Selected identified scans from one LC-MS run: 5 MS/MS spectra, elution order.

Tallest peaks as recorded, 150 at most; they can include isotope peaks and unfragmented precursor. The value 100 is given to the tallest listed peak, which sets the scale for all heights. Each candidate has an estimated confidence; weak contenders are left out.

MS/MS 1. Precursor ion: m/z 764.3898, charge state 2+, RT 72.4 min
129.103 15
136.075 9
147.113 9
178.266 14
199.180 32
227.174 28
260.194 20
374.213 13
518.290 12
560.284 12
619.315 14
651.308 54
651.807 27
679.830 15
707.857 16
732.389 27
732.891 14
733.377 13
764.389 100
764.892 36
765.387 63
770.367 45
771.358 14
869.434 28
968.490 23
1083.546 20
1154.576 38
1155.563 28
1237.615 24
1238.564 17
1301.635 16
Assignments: 129.103 y1-H2O; 147.113 y1; 199.180 a2; 227.174 b2; 260.194 y2; 374.213 b3; 518.290 y4; 560.284 b5; 651.308 y11²⁺; 651.807 y11²⁺ M+1; 707.857 y12²⁺; 732.389 prec-CH4SO²⁺; 732.891 prec-CH4SO²⁺ M+1; 764.389 prec²⁺; 764.892 prec²⁺ M+1; 765.387 prec²⁺ M+2; 770.367 y6; 869.434 y7; 968.490 y8; 1083.546 y9; 1154.576 y10; 1237.615 y11-CH4SO
Candidate peptides:
  LLM(+15.99)ADVVHDEELK	secure
Residues the ladder does not order: H8-D9

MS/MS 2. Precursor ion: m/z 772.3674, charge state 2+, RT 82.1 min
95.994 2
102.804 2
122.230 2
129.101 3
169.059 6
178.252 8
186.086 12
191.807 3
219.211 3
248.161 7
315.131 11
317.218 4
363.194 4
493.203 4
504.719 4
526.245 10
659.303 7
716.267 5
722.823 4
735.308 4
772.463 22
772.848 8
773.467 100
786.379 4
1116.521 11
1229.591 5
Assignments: 129.101 y1-H2O; 169.059 b2-NH3; 186.086 b2; 248.161 y2; 315.131 b3; 363.194 y3; 526.245 y4; 1116.521 y9; 1229.591 y10
Candidate peptides:
  GQELSNEFIYDTK	secure
Residues the ladder does not order: G1-Q2, S5-I9, T12-K13

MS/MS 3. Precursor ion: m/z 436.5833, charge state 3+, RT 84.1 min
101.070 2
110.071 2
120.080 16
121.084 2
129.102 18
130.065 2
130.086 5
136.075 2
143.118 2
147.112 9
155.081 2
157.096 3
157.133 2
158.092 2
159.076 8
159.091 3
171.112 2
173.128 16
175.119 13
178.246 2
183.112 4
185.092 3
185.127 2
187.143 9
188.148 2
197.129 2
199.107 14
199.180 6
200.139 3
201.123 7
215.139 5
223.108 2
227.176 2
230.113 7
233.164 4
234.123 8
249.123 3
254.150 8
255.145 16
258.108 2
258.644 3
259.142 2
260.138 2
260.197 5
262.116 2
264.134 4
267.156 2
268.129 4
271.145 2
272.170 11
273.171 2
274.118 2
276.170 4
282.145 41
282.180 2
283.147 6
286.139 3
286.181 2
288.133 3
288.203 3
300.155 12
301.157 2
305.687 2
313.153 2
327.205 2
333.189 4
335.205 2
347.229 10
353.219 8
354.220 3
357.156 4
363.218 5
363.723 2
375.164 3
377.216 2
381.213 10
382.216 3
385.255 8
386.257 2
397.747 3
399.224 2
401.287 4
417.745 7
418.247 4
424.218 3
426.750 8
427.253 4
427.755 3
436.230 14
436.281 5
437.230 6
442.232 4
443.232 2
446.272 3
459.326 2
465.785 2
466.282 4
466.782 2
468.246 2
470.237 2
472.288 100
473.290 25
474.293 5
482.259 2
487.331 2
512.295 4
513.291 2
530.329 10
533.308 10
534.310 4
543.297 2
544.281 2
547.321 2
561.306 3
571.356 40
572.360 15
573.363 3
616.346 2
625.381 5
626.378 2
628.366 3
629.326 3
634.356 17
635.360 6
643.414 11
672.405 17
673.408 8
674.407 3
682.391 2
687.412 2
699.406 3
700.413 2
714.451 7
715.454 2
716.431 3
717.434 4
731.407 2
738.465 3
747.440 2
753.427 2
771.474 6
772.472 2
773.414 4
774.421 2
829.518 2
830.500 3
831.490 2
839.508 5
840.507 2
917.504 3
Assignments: 120.080 Imm-F; 121.084 Imm-F M+1; 129.102 y1-H2O; 130.086 y1-NH3; 147.112 y1; 159.091 Imm-W; 258.644 y4-NH3²⁺; 259.142 b2-NH3; 260.197 y2; 267.156 y4²⁺; 276.170 b2; 347.229 y3; 533.308 y4; 534.310 y4 M+1; 543.297 b5-H2O; 544.281 b5-NH3; 561.306 b5; 616.346 y5-H2O; 634.356 y5; 635.360 y5 M+1; 747.440 y6; 917.504 y8-H2O
Candidate peptides:
  FKPSTLTWSIK	probable
Residues the ladder does not order: F1-K2, P3-T5

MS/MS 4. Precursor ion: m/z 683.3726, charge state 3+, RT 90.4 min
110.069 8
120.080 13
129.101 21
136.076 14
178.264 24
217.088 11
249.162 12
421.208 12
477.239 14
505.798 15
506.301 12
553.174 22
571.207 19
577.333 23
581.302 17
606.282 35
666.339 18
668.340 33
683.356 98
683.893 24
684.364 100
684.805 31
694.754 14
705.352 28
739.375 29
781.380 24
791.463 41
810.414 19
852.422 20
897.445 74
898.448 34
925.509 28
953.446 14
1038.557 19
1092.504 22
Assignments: 120.080 Imm-F; 581.302 y5; 668.340 y6; 739.375 y7; 810.414 y8; 897.445 y9; 898.448 y9 M+1; 925.509 b8
Candidate peptides:
  IKIEETPNLISAASTTGFR	probable
Residues the ladder does not order: I1-N8, T15-R19

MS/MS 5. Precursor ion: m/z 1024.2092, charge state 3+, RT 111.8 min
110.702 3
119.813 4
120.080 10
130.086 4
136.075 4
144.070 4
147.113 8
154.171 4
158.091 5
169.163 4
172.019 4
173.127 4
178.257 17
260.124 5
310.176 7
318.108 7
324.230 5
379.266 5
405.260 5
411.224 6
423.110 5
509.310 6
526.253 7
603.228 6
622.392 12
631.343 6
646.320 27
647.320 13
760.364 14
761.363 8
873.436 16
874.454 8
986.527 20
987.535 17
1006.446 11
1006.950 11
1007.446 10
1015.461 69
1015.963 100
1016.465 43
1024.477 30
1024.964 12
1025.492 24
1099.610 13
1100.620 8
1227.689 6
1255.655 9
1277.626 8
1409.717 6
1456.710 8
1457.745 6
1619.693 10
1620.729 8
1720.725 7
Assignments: 120.080 Imm-F; 130.086 y1-NH3; 147.113 y1; 158.091 a2; 324.230 int PLL; 509.310 b5; 622.392 b6; 646.320 y5; 647.320 y5 M+1; 760.364 y6; 761.363 y6 M+1; 873.436 y7; 986.527 y8; 987.535 y8 M+1; 1099.610 y9; 1100.620 y9 M+1; 1227.689 y11
Candidate peptides:
  NAPLLLSEFTGSASLLNDGAIIINPWDTK	probable
Residues the ladder does not order: N1-L5, S7-D18, G19-A20, P25-T28

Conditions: Sample details: organism: Saccharomyces cerevisiae. Peptides were generated by digestion with trypsin. Fragmentation method: HCD.